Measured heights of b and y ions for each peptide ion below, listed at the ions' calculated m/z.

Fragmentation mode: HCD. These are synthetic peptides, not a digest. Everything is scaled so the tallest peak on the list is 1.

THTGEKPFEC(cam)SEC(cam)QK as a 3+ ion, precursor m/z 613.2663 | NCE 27
147.113 ... 0.04 (y1)
239.114 ... 0.50 (b2)
340.162 ... 0.07 (b3)
435.202 ... 0.03 (y3)
449.725 ... 0.03 (b8++)
514.246 ... 0.03 (b9++)
526.226 ... 0.03 (b5)
592.739 ... 0.12 (y9++)
651.277 ... 0.05 (y5)
654.321 ... 0.03 (b6)
656.787 ... 0.07 (y10++)
702.298 ... 0.04 (b12++)
721.308 ... 0.01 (y11++)
749.819 ... 0.24 (y12++)
782.314 ... 0.03 (b13++)
800.343 ... 1.00 (y13++)
811.307 ... 0.09 (y6)
846.343 ... 0.03 (b14++)
940.350 ... 0.07 (y7)
1087.418 ... 0.03 (y8)
1184.471 ... 0.19 (y9)

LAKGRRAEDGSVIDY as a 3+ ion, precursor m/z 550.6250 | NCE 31
182.081 ... 0.50 (y1)
297.108 ... 0.35 (y2)
441.767 ... 0.02 (b8++)
499.281 ... 0.30 (b9++)
527.791 ... 0.02 (b10++)
571.307 ... 0.18 (b11++)
620.841 ... 0.82 (b12++)
677.383 ... 0.65 (b13++)
734.897 ... 1.00 (b14++)

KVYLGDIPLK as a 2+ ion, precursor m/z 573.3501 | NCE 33
147.113 ... 0.30 (y1)
228.171 ... 0.09 (b2)
260.197 ... 0.12 (y2)
357.250 ... 1.00 (y3)
391.234 ... 0.04 (b3)
459.768 ... 0.01 (y8++)
470.334 ... 0.23 (y4)
504.318 ... 0.05 (b4)
561.340 ... 0.02 (b5)
585.361 ... 0.04 (y5)
642.382 ... 0.21 (y6)
676.366 ... 0.19 (b6)
755.466 ... 0.15 (y7)
789.451 ... 0.33 (b7)
886.503 ... 0.05 (b8)
918.529 ... 0.53 (y8)
999.587 ... 0.08 (b9)
1017.598 ... 0.18 (y9)

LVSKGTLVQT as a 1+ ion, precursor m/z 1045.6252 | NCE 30
213.160 ... 0.17 (b2)
248.124 ... 0.12 (y2)
300.192 ... 0.08 (b3)
347.193 ... 0.03 (y3)
485.308 ... 0.16 (b5)
586.356 ... 1.00 (b6)
618.346 ... 0.03 (y6)
699.440 ... 0.62 (b7)
746.441 ... 0.24 (y7)
798.508 ... 0.72 (b8)
833.473 ... 0.35 (y8)
926.567 ... 0.33 (b9)
932.541 ... 0.03 (y9)

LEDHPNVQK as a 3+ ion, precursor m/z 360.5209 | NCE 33
147.113 ... 0.43 (y1)
243.134 ... 0.06 (b2)
275.171 ... 0.20 (y2)
293.171 ... 0.09 (y5++)
353.661 ... 0.02 (b6++)
361.701 ... 0.20 (y6++)
374.240 ... 0.19 (y3)
419.214 ... 0.05 (y7++)
467.225 ... 0.10 (b8++)
483.736 ... 0.07 (y8++)
488.283 ... 0.22 (y4)
495.220 ... 0.05 (b4)
585.336 ... 1.00 (y5)
706.315 ... 0.05 (b6)

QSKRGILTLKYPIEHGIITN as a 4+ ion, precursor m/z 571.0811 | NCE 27
133.061 ... 0.99 (y1)
216.098 ... 0.08 (b2)
234.108 ... 0.57 (y2)
347.193 ... 0.03 (y3)
430.263 ... 0.03 (b11+++)
442.769 ... 0.02 (b8++)
497.272 ... 0.02 (y9++)
499.311 ... 0.06 (b9++)
500.308 ... 0.02 (b13+++)
543.323 ... 0.01 (b14+++)
563.359 ... 0.18 (b10++)
589.009 ... 0.09 (b15+++)
608.016 ... 0.97 (b16+++)
644.890 ... 0.18 (b11++)
645.711 ... 1.00 (b17+++)
646.711 ... 0.06 (y17+++)
654.357 ... 0.01 (y6)
683.405 ... 0.61 (b18+++)
699.393 ... 0.01 (y12++)
717.088 ... 0.21 (b19+++)
814.480 ... 0.03 (b14++)
883.010 ... 0.03 (b15++)
911.520 ... 0.03 (b16++)
968.062 ... 0.04 (b17++)
993.536 ... 0.01 (y9)
997.615 ... 0.01 (b9)

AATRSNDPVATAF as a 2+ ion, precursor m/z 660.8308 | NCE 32
143.081 ... 0.04 (b2)
166.086 ... 0.41 (y1)
237.123 ... 0.41 (y2)
244.129 ... 0.04 (b3)
338.171 ... 0.07 (y3)
358.670 ... 0.12 (b7++)
400.230 ... 0.03 (b4)
407.196 ... 0.70 (b8++)
409.208 ... 0.04 (y4)
456.730 ... 0.35 (b9++)
492.249 ... 0.15 (b10++)
542.773 ... 0.09 (b11++)
578.291 ... 0.02 (b12++)
601.305 ... 0.05 (b6)
605.329 ... 0.02 (y6)
716.332 ... 1.00 (b7)
813.385 ... 0.24 (b8)
912.453 ... 0.40 (b9)
983.490 ... 0.34 (b10)
1084.538 ... 0.11 (b11)
1155.575 ... 0.04 (b12)

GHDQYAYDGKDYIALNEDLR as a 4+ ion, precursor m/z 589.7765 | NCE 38
175.119 ... 0.48 (y1)
195.088 ... 0.44 (b2)
288.203 ... 1.00 (y2)
310.115 ... 0.16 (b3)
403.230 ... 0.21 (y3)
438.173 ... 0.20 (b4)
532.273 ... 0.25 (y4)
601.237 ... 0.20 (b5)
625.757 ... 0.13 (b11++)
646.315 ... 0.75 (y5)
672.274 ... 0.26 (b6)
707.289 ... 0.12 (b12++)
759.400 ... 0.28 (y6)
830.437 ... 0.26 (y7)
835.337 ... 0.09 (b7)
950.364 ... 0.04 (b8)
1007.385 ... 0.04 (b9)

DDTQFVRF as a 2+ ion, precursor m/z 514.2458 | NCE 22
166.086 ... 0.11 (y1)
231.061 ... 0.33 (b2)
322.187 ... 0.53 (y2)
332.109 ... 0.22 (b3)
348.695 ... 0.05 (y5++)
399.219 ... 0.48 (y6++)
421.256 ... 0.39 (y3)
431.706 ... 0.12 (b7++)
456.732 ... 0.01 (y7++)
460.167 ... 0.14 (b4)
568.324 ... 1.00 (y4)
607.236 ... 0.19 (b5)
696.383 ... 0.47 (y5)
706.304 ... 0.10 (b6)
797.430 ... 0.31 (y6)
862.405 ... 0.12 (b7)

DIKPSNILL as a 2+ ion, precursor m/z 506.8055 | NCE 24
132.102 ... 0.19 (y1)
229.118 ... 0.04 (b2)
245.186 ... 0.37 (y2)
328.174 ... 0.03 (b6++)
357.213 ... 0.02 (b3)
384.716 ... 0.29 (b7++)
441.258 ... 0.15 (b8++)
655.341 ... 0.37 (b6)
768.425 ... 1.00 (b7)
784.493 ... 0.08 (y7)
881.509 ... 0.14 (b8)